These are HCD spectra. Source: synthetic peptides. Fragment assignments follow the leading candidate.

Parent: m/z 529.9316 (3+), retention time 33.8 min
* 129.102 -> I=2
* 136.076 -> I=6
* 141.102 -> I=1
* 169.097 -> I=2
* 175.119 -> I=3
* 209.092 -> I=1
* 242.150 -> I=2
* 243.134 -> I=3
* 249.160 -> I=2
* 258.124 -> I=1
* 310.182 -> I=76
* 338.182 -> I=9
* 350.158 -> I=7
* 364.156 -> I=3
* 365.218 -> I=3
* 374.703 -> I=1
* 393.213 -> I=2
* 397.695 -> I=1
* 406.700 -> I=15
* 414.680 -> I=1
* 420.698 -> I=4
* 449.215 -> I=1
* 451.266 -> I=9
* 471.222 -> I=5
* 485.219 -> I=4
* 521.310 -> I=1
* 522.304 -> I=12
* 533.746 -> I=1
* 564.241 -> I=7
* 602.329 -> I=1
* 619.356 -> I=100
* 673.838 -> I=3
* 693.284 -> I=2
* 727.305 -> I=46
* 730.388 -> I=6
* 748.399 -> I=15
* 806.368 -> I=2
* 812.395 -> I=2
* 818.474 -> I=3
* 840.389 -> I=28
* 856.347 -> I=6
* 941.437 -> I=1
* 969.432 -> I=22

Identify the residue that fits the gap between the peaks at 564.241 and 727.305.
The spacing of 163.064 matches tyrosine (Y), whose residue mass is 163.063.

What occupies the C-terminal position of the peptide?
Residue: arginine (R).

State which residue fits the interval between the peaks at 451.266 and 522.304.
Between the peaks lies a gap of 71.038, matching alanine (A), for which the residue mass is 71.037.

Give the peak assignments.
y1 +R at 175.119 | y2 +Y at 338.182 | y3 +L at 451.266 | y4 +A at 522.304 | y5 +P at 619.356 | y5(2+) at 310.182 | y6 +E at 748.399 | y6(2+) at 374.703 | b3 +YRE at 449.215 | b4 +D at 564.241 | b5 +Y at 727.305 | b5(2+) at 364.156 | b6 +I at 840.389 | b6(2+) at 420.698 | b7 +E at 969.432 | b7(2+) at 485.219 | b8(2+) +P at 533.746 | y5-17 at 602.329 | y6-18 at 730.388 | a6 at 812.395 | a7 at 941.437 | int(PA-28) at 141.102 | int(PA) at 169.097 | int(IE) at 243.134 | imm. Y at 136.076

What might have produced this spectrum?
1. YREDYIEPALYR - 99%

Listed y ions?
y1, y2, y3, y4, y5 and y6.

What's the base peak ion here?
m/z 619.356 represents y5, namely the last 5 residues (PALYR), charge 1+.

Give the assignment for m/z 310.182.
m/z: 310.182 | Ion: y5(2+) | Description: the last 5 residues (PALYR), charge 2+

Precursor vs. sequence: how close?
Expected m/z 529.9316; deviation 0.0 ppm.